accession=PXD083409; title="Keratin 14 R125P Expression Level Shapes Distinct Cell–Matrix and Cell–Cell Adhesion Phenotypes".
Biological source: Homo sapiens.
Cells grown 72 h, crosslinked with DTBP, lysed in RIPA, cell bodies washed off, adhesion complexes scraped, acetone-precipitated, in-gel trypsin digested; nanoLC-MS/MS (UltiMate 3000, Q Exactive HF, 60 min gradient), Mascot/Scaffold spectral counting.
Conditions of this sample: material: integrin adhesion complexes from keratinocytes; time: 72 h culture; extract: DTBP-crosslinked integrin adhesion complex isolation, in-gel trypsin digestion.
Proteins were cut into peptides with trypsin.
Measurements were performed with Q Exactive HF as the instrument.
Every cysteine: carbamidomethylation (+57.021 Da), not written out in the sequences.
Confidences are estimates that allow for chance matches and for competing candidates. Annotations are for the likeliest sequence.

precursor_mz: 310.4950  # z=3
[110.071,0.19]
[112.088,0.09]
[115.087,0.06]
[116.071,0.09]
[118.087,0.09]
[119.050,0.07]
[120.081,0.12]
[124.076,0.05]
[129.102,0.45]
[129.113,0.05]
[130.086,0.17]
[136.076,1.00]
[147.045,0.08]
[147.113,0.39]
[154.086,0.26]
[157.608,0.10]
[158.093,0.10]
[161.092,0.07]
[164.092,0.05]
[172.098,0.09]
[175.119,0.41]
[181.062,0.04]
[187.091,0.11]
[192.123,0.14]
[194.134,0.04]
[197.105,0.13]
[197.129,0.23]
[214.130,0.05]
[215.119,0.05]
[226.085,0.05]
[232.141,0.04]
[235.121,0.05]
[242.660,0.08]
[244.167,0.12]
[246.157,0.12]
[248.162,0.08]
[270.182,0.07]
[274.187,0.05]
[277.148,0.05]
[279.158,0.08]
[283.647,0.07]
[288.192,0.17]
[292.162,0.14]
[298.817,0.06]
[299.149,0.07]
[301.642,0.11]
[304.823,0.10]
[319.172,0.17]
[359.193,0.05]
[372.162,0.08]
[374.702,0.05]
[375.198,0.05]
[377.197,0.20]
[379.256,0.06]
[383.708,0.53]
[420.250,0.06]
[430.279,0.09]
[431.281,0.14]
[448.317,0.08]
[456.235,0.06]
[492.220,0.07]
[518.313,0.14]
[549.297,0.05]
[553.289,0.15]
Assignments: 110.071 (imm(H)) | 112.088 (imm(R-NH3)) | 129.113 (imm(R)) | 136.076 (imm(Y)) | 158.093 (y1-NH3) | 175.119 (y1) | 214.130 (y2-H2O) | 232.141 (y2) | 277.148 (y5++) | 304.823 (prec-NH3+++) | 319.172 (y3) | 374.702 (y7-H2O++) | 375.198 (y7-NH3++) | 377.197 (b3) | 383.708 (y7++) | 456.235 (y4) | 553.289 (y5)
Ranked matches:
  YGRPHSGR 99%
Modifications: none; Calculated mass: 928.4627 Da; Precursor error: +0.5 ppm; Bond coverage: 6 of 7; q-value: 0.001; Order not fixed by the main ion series: G2-R3